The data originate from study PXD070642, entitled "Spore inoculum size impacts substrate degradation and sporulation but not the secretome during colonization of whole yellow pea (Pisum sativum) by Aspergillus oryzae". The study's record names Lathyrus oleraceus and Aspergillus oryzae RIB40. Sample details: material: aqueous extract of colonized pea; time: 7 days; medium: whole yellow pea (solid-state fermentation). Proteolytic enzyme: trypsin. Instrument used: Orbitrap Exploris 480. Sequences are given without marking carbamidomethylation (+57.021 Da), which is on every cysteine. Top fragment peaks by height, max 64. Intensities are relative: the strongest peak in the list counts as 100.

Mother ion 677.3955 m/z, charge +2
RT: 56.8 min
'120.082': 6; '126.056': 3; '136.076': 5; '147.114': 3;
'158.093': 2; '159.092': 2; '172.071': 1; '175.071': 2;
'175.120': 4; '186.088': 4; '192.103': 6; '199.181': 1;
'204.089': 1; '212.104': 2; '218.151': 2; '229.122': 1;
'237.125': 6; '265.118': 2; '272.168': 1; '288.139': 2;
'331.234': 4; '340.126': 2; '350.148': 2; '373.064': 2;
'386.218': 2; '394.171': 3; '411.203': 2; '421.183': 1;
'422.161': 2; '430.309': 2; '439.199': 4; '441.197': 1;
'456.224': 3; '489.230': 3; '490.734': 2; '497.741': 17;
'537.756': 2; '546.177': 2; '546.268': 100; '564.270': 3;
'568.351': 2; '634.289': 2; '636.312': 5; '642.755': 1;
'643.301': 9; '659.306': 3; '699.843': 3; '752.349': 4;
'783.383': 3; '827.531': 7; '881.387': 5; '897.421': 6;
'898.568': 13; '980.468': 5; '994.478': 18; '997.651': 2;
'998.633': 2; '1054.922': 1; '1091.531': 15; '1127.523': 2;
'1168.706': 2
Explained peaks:
| m/z | ion |
|---|---|
| 898.568 | y9 |
| 827.531 | y8 |
| 439.199 | b5-NH3 |
| 186.088 | b2 |
| 331.234 | y3 |
| 456.224 | b5 |
| 147.114 | y1 |
| 340.126 | b4-NH3 |
| 430.309 | y4 |
| 1168.706 | y12 |
| 218.151 | y2 |
| 158.093 | a2 |
| 997.651 | y10 |
Proposed sequence: ANGNVAGNILVIAK, firm, 99%
PTMs: none | Calculated monoisotopic mass: 1352.7776 Da | Explained intensity: 15% | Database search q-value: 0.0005 | From protein: DNA, SC005 (AO090005001484, Q2UPW2) | Residues: 23-36 | Species: Aspergillus oryzae | Cleavage: one end was not made by the enzyme